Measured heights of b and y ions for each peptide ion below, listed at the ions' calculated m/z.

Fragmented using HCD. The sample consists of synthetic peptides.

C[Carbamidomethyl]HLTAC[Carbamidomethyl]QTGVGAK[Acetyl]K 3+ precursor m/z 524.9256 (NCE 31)
1. 445.277;1000 (y(4))
2. 601.367;840 (y(6))
3. 702.414;490 (y(7))
4. 583.266;400 (b(5))
5. 544.345;290 (y(5))
6. 317.218;240 (y(2))
7. 743.296;240 (b(6))
8. 298.097;230 (b(2))
9. 147.113;210 (y(1))
10. 411.181;160 (b(3))
11. 372.152;140 (b(6)++)
12. 512.229;140 (b(4))
13. 871.355;140 (b(7))
14. 1029.424;90 (b(9))
15. 388.255;50 (y(3))
16. 486.705;40 (b(8)++)
17. 292.136;30 (b(5)++)
18. 436.181;30 (b(7)++)
19. 830.473;30 (y(8))

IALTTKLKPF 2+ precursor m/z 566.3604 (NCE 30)
1. 263.139;1000 (y(2))
2. 474.300;638 (y(8)++)
3. 185.128;586 (b(2))
4. 509.818;517 (y(9)++)
5. 834.508;310 (y(7))
6. 733.461;207 (y(6))
7. 741.487;207 (b(7))
8. 947.592;207 (y(8))
9. 417.758;172 (y(7)++)
10. 869.582;172 (b(8))
11. 298.213;121 (b(3))
12. 391.234;121 (y(3))
13. 628.403;121 (b(6))
14. 632.413;103 (y(5))
15. 1018.630;86 (y(9))
16. 399.260;69 (b(4))
17. 483.821;69 (b(9)++)
18. 504.318;69 (y(4))
19. 367.234;34 (y(6)++)
20. 500.308;34 (b(5))
21. 166.086;17 (y(1))

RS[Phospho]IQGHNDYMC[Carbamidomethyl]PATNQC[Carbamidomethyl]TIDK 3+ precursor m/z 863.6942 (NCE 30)
1. 1147.541;1000 (y(10))
2. 494.703;910 (b(8)++)
3. 576.235;570 (b(9)++)
4. 574.274;260 (y(10)++)
5. 979.451;260 (y(8))
6. 1307.572;210 (y(11))
7. 641.755;200 (b(10)++)
8. 437.191;190 (b(3))
9. 878.404;180 (y(7))
10. 1050.488;180 (y(9))
11. 262.140;170 (y(2))
12. 721.771;170 (b(11)++)
13. 565.249;160 (b(4))
14. 764.361;150 (y(6))
15. 636.302;120 (y(5))
16. 654.290;110 (y(11)++)
17. 147.113;100 (y(1))
18. 988.400;100 (b(8))
19. 759.330;90 (b(6))
20. 1282.503;90 (b(10))
21. 1438.612;90 (y(12))
22. 324.107;80 (b(2))
23. 476.271;80 (y(4))
24. 375.224;70 (y(3))
25. 380.169;70 (b(6)++)
26. 622.271;50 (b(5))
27. 1151.463;50 (b(9))

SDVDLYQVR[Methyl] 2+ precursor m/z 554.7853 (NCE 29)
1. 807.436;1000 (y(6))
2. 579.325;760 (y(4))
3. 692.409;420 (y(5))
4. 203.066;330 (b(2))
5. 416.262;240 (y(3))
6. 906.504;240 (y(7))
7. 417.162;200 (b(4))
8. 302.135;110 (b(3))
9. 189.135;90 (y(1))
10. 288.203;90 (y(2))
11. 530.246;50 (b(5))
12. 346.708;20 (y(5)++)
13. 453.756;20 (y(7)++)
14. 1021.531;20 (y(8))

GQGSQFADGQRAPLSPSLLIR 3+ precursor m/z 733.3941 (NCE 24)
1. 1007.047;1000 (y(19)++)
2. 870.991;620 (y(16)++)
3. 797.457;560 (y(15)++)
4. 186.087;500 (b(2))
5. 704.425;390 (y(13)++)
6. 761.939;330 (y(14)++)
7. 935.021;260 (y(17)++)
8. 978.537;190 (y(18)++)
9. 698.456;160 (y(6))
10. 995.625;150 (y(9))
11. 243.109;110 (b(3))
12. 785.488;110 (y(7))
13. 498.316;100 (y(9)++)
14. 611.885;100 (y(11)++)
15. 602.279;90 (b(12)++)
16. 330.141;80 (b(4))
17. 349.732;60 (y(6)++)
18. 458.199;50 (b(5))
19. 707.347;50 (b(14)++)
20. 750.863;50 (b(15)++)
21. 605.268;40 (b(6))
22. 675.914;40 (y(12)++)
23. 566.760;30 (b(11)++)
24. 676.305;30 (b(7))
25. 791.332;30 (b(8))
26. 898.572;30 (y(8))
27. 175.119;20 (y(1))
28. 393.248;20 (y(7)++)
29. 533.835;20 (y(10)++)
30. 1066.662;20 (y(10))
31. 1203.550;20 (b(12))
32. 601.403;10 (y(5))
33. 650.805;10 (b(13)++)

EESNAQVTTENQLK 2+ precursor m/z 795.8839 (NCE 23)
1. 833.436;1000 (y(7))
2. 932.505;540 (y(8))
3. 1060.563;380 (y(9))
4. 732.389;280 (y(6))
5. 531.205;190 (b(5))
6. 758.332;160 (b(7))
7. 1131.600;160 (y(10))
8. 666.841;140 (y(12)++)
9. 502.298;130 (y(4))
10. 659.263;130 (b(6))
11. 631.341;110 (y(5))
12. 259.092;100 (b(2))
13. 147.113;90 (y(1))
14. 1332.675;80 (y(12))
15. 260.197;60 (y(2))
16. 460.167;50 (b(4))
17. 1245.643;50 (y(11))
18. 346.124;40 (b(3))
19. 859.379;40 (b(8))
20. 388.255;30 (y(3))
21. 530.785;30 (y(9)++)
22. 566.304;20 (y(10)++)
23. 623.325;20 (y(11)++)
24. 731.363;20 (y(13)++)
25. 1331.571;20 (b(12))
26. 1444.655;20 (b(13))
27. 960.427;10 (b(9))

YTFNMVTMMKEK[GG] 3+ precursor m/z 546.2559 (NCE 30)
1. 881.422;1000 (y(6))
2. 649.334;650 (y(4))
3. 780.374;490 (y(5))
4. 518.293;400 (y(3))
5. 657.270;370 (b(5))
6. 526.230;340 (b(4))
7. 265.118;310 (b(2))
8. 980.490;170 (y(7))
9. 390.198;140 (y(2))
10. 261.156;130 (y(1))
11. 1111.531;90 (y(8))
12. 390.691;60 (y(5)++)
13. 441.215;40 (y(6)++)
14. 412.187;30 (b(3))
15. 756.339;30 (b(6))
16. 1225.574;30 (y(9))
17. 325.171;20 (y(4)++)
18. 1376.605;20 (b(11))

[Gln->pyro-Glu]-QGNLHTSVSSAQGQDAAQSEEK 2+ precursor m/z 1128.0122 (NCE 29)
1. 533.247;1000 (b(5))
2. 930.422;890 (y(18)++)
3. 1435.630;660 (y(14))
4. 634.294;650 (b(6))
5. 492.230;580 (y(4))
6. 1193.555;570 (b(12))
7. 762.363;510 (y(7))
8. 1062.470;470 (y(10))
9. 620.289;460 (y(5))
10. 1722.778;440 (y(17))
11. 691.326;370 (y(6))
12. 1348.598;370 (y(13))
13. 721.326;310 (b(7))
14. 1261.566;310 (y(12))
15. 1621.730;290 (y(16))
16. 907.427;280 (b(9))
17. 1534.698;280 (y(15))
18. 820.395;270 (b(8))
19. 276.155;260 (y(2))

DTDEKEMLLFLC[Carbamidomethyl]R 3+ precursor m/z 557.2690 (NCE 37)
1. 595.302;1000 (y(4))
2. 448.234;520 (y(3))
3. 708.386;460 (y(5))
4. 175.119;430 (y(1))
5. 335.150;250 (y(2))
6. 849.329;220 (b(7))
7. 718.289;190 (b(6))
8. 217.082;120 (b(2))
9. 962.414;110 (b(8))
10. 821.470;100 (y(6))
11. 461.151;70 (b(4))
12. 298.155;50 (y(4)++)
13. 589.246;50 (b(5))
14. 952.511;50 (y(7))
15. 1081.553;50 (y(8))
16. 332.109;30 (b(3))
17. 605.328;30 (y(9)++)

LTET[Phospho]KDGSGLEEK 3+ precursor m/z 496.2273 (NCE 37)
1. 834.384;1000 (y(8))
2. 719.357;700 (y(7))
3. 147.113;620 (y(1))
4. 276.155;590 (y(2))
5. 575.304;350 (y(5))
6. 203.103;270 (y(3)++)
7. 962.479;260 (y(9))
8. 215.139;250 (b(2))
9. 405.198;240 (y(3))
10. 662.336;170 (y(6))
11. 481.743;110 (y(9)++)
12. 518.282;100 (y(4))